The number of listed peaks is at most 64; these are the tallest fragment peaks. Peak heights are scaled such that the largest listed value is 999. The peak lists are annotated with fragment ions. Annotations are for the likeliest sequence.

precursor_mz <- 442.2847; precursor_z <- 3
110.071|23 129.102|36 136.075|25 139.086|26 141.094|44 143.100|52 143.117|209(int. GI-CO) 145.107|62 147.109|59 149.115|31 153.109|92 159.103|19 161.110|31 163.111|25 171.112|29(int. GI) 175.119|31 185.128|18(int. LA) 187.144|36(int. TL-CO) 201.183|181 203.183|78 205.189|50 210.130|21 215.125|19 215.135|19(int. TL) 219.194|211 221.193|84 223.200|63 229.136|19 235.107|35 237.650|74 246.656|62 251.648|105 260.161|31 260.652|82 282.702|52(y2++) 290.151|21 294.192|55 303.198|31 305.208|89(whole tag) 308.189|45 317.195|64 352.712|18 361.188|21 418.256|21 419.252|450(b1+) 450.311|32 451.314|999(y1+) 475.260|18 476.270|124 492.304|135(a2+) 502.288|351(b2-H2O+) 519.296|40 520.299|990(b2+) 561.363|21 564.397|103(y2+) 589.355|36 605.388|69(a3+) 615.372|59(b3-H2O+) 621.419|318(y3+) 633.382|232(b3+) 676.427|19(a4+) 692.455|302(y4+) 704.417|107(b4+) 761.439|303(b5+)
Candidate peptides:
#1 (+304.21)-NTLAGIK(+304.21)	confident
PTMs: an iTRAQ 8-plex tag on the N-terminus and an iTRAQ 8-plex tag on K7
Molecular formula: C45[13C]14H105N15[15N]2O16
Monoisotopic mass: 1323.8336 Da
Error: -1.0 ppm
Cleavages seen: 6 of 6
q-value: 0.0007
Source protein: 60S ribosomal protein L34 (PTTT1_LOCUS48742, A0A8J9SEQ3)
Neutral mass: 1323.832 Da
Order not fixed by the main ion series: none

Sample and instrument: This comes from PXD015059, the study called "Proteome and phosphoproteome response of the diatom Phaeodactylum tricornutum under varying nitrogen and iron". In terms of species, the sample is from Phaeodactylum tricornutum. The protease used was trypsin. MS/MS acquired on LTQ Orbitrap Velos.